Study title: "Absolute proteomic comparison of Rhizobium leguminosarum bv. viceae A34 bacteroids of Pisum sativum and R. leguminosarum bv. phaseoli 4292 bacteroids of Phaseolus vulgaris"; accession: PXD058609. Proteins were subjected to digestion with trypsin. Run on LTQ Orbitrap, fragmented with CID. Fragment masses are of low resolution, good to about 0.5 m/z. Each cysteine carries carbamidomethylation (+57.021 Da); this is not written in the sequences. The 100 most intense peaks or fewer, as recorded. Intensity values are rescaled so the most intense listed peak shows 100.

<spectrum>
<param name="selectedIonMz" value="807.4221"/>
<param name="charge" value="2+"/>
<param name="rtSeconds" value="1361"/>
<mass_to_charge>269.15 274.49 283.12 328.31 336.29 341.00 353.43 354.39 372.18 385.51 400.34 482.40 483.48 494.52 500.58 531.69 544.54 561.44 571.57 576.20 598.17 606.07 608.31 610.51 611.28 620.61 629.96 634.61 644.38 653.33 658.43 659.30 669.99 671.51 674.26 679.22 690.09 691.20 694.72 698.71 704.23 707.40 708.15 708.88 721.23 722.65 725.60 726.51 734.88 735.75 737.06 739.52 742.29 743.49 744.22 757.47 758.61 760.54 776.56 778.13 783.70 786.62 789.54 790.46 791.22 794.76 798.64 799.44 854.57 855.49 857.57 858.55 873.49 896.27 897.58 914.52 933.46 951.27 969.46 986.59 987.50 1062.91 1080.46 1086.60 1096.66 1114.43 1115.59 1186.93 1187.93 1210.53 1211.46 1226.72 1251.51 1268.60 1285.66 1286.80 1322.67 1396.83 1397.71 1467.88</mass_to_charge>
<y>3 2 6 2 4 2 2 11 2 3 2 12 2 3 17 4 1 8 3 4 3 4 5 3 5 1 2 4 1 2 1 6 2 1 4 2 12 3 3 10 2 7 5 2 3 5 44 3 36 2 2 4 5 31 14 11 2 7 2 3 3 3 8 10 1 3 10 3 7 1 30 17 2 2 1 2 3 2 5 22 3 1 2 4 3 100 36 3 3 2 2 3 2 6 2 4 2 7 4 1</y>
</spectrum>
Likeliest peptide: AEQVASRDEQPGKAK
Confidence: confident, 99%
Modified residues: none
Elemental formula: C66H112N22O25
Mass error: +7.9 ppm
Cleavages seen: 4 of 14
Precursor neutral mass: 1612.830 Da
Residues the ladder does not order: A1-Q3, V4-D8, P11-K15
Matched peaks: 500.58 y5 | 757.47 y7 | 1285.66 y12 | 857.57 b8 | 986.59 b9 | 1114.43 b10 | 328.31 y3-H2O | 610.51 y6-H2O | 739.52 y7-H2O | 854.57 y8-H2O | 969.46 b9-NH3 | 1096.66 b10-H2O | 690.09 b13-H2O++ | 1086.60 a10 | 482.40 b5-NH3 or y5-H2O | 698.71 y13-H2O++ or b13++ | 725.60 b14-H2O++ or b7-NH3 | 798.64 parent-H2O++ | 758.61 y7 M+1 | 858.55 b8 M+1 | 987.50 b9 M+1